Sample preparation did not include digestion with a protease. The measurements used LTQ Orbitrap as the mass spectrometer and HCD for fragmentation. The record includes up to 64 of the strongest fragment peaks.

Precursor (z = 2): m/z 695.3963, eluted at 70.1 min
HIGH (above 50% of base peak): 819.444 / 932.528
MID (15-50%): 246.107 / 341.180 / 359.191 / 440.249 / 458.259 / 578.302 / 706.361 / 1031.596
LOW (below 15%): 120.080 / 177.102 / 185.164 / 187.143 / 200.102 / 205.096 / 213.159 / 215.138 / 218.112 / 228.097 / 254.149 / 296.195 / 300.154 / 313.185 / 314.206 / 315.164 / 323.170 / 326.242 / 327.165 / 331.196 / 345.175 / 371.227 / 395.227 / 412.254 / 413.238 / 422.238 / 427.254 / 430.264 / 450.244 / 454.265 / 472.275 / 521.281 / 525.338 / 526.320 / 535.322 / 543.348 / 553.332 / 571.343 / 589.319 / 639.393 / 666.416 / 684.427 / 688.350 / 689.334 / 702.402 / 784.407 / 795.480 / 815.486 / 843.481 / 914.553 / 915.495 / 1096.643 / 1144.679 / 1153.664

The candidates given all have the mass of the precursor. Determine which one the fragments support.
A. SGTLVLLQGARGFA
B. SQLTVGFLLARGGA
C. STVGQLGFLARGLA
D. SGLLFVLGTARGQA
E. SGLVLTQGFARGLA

SGTLVLLQGARGFA (A). b and y ions matched to peaks: 15 for A, 0 for B, 1 for C, 2 for D and 2 for E.

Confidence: 99%
Peaks accounted for: imm F (120.080); internal GF-CO (177.102); internal LV-CO (185.164); internal TL-CO (187.143); internal GF (205.096); internal LV (213.159); internal TL (215.138); a3 (218.112); b3-H2O (228.097); b3 (246.107); internal TLV-H2O (296.195); internal TLV (314.206); internal LVL (326.242); a4 (331.196); b4-H2O (341.180); b4 (359.191); internal GTLV (371.227); internal LLQG (412.254); a5 (430.264); b5-H2O (440.249); y4 (450.244); b5 (458.259); y5 (521.281); a6 (543.348); b6-H2O (553.332); b6 (571.343); y6 (578.302); b7-H2O (666.416); b7 (684.427); y7-NH3 (689.334); y7 (706.361); y8 (819.444); y9-NH3 (915.495); y9 (932.528); y10 (1031.596); b11 (1096.643); y11 (1144.679); b12 (1153.664)